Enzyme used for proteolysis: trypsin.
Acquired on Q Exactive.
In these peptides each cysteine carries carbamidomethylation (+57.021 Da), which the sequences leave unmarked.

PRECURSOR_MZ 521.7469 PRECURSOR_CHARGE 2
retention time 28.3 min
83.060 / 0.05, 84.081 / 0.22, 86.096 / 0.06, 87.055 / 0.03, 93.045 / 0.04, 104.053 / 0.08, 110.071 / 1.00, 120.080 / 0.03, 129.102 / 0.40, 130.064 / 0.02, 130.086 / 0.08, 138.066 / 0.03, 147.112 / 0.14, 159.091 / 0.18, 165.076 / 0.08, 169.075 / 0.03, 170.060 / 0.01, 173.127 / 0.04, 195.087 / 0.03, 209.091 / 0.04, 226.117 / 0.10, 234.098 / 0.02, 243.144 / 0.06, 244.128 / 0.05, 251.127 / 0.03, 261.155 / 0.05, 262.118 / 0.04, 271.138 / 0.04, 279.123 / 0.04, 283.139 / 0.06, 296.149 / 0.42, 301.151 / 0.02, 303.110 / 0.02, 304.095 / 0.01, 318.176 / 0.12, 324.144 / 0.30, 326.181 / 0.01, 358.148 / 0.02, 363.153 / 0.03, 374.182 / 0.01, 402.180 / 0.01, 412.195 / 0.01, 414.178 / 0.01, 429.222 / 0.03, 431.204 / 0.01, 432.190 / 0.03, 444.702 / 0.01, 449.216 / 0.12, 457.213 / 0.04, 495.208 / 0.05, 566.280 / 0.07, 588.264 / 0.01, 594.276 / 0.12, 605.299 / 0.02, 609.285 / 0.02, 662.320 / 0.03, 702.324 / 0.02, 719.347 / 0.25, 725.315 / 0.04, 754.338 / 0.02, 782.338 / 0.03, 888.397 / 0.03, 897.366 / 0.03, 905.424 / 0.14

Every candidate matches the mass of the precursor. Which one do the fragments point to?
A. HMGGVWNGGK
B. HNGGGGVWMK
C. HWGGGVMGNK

HWGGGVMGNK, choice C.

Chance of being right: 0.99
What each peak is: {"84.081": "imm(K-NH3)", "87.055": "imm(N)", "104.053": "imm(M)", "110.071": "imm(H)", "129.102": "y1-H2O", "130.086": "y1-NH3", "147.112": "y1", "159.091": "imm(W)", "243.144": "y2-H2O", "244.128": "y2-NH3", "261.155": "y2", "271.138": "int GGGV", "296.149": "a2", "301.151": "y3-NH3", "303.110": "int MGN", "318.176": "y3", "324.144": "b2", "358.148": "int WGGG", "363.153": "b3-H2O", "402.180": "int VMGN", "431.204": "y4-H2O", "432.190": "y4-NH3", "444.702": "y9-NH3++", "449.216": "y4", "495.208": "b5", "566.280": "a6", "594.276": "b6", "605.299": "y6", "662.320": "y7", "702.324": "y8-NH3", "719.347": "y8", "725.315": "b7", "754.338": "a8", "782.338": "b8", "888.397": "y9-NH3", "905.424": "y9"}